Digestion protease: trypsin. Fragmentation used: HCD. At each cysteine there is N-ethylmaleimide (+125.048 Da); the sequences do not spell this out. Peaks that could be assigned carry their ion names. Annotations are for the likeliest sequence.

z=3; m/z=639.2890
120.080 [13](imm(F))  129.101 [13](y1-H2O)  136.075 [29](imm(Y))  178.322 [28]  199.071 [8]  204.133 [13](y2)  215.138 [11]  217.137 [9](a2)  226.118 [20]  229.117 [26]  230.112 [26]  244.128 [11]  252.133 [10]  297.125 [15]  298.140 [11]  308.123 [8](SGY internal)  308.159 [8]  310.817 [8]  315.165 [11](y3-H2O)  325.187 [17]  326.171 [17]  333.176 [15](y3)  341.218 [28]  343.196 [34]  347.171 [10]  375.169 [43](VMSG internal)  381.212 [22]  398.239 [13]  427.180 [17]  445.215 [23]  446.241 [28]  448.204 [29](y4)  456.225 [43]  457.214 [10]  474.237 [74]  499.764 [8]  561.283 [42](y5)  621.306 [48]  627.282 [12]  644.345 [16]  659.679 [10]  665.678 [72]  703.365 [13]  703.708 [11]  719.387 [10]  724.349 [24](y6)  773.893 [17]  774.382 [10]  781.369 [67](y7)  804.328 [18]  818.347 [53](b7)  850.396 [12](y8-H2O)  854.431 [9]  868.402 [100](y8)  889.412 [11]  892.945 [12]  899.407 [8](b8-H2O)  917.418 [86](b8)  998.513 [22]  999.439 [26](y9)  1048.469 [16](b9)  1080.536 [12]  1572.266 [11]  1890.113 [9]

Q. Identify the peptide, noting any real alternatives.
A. LMSHFSDVMSGYIDEGK
Estimated confidence: near certain, 99%

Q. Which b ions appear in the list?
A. b7, b8 and b9.